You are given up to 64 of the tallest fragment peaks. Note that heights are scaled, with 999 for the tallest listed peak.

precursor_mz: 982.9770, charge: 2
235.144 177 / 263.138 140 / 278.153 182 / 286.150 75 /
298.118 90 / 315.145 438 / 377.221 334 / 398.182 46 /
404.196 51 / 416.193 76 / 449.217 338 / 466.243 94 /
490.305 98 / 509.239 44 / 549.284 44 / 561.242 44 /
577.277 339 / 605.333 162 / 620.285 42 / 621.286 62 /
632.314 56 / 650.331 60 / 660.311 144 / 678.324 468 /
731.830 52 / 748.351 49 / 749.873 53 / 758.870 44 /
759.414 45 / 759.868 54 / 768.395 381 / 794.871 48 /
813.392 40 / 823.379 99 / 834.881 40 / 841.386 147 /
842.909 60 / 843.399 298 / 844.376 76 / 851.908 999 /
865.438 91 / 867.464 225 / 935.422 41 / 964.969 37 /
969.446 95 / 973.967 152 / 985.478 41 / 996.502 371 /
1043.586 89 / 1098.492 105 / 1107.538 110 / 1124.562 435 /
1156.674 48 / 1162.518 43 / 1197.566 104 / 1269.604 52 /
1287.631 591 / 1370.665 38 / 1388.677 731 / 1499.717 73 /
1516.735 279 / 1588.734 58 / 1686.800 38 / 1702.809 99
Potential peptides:
* YVWQTYQEVYDIVMK (prob. 0.99)
PTMs: none; Elemental formula: C93H133N19O26S; Monoisotopic mass: 1963.9390 Da; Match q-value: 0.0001; Residues the ladder does not order: Y1-V2, M14-K15
Identified fragments:
a2 235.14
b2 263.14
y2 278.15
int(WQ) 315.15
y3 377.22
int(WQT-H2O) 398.18
int(WQT) 416.19
b3 449.22
y4 490.31
a4 549.28
b4 577.28
y5 605.33
a5 650.33
b5-H2O 660.31
b5 678.32
y12-H2O++ 749.87
y12++ 758.87
y6 768.40
a6 813.39
b6-H2O 823.38
b6 841.39
y13-H2O++ 842.91
y13-NH3++ 843.40
y13++ 851.91
y7 867.46
b7 969.45
precursor-H2O++ 973.97
y8 996.50
b8 1098.49
y9-NH3 1107.54
y9 1124.56
b9 1197.57
y10-H2O 1269.60
y10 1287.63
y11-H2O 1370.67
y11 1388.68
y12-NH3 1499.72
y12 1516.74
b12 1588.73
y13 1702.81

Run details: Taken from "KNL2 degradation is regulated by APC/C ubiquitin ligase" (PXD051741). Sample species: Arabidopsis thaliana. Sample details: extract: IgG bead affinity purification, in-gel tryptic digest. For digestion, trypsin was used. Acquisition was done on maXis.